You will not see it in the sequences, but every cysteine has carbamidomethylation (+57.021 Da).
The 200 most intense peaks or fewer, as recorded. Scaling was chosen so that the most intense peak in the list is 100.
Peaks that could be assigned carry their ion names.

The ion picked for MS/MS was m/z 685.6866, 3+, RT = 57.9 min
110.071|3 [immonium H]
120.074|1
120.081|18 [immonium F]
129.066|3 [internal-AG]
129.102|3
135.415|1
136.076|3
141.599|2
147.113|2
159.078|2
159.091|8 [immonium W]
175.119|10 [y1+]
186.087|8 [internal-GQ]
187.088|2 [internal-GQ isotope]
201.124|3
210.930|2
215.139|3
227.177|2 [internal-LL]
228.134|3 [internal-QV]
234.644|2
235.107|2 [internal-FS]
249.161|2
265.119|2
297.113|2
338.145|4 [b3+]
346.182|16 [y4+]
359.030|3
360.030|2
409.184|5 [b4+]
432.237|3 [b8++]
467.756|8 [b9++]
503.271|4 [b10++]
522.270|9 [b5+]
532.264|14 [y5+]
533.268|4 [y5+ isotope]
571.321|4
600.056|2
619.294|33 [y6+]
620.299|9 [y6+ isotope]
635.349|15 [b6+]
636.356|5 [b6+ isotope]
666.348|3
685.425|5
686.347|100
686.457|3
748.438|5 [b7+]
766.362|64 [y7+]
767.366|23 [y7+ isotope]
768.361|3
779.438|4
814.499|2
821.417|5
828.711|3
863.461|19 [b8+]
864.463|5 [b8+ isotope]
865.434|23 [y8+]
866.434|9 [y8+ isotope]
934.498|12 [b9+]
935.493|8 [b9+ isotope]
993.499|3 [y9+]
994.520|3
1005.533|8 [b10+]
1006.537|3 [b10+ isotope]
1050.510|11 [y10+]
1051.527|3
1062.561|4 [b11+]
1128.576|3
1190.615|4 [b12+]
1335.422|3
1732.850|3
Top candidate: AEHALLLDAAGQVFSWGGGR
P(correct): 99%
Elemental formula: C92H139N27O27
Theoretical neutral mass: 2054.0334 Da
Matched intensity: 68%
Protein match: RCC1 domain-containing protein 1 (RCCD1, A6NED2)
Location: 167-186

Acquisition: Biological source: Homo sapiens. Tandem mass spectra were obtained by HCD.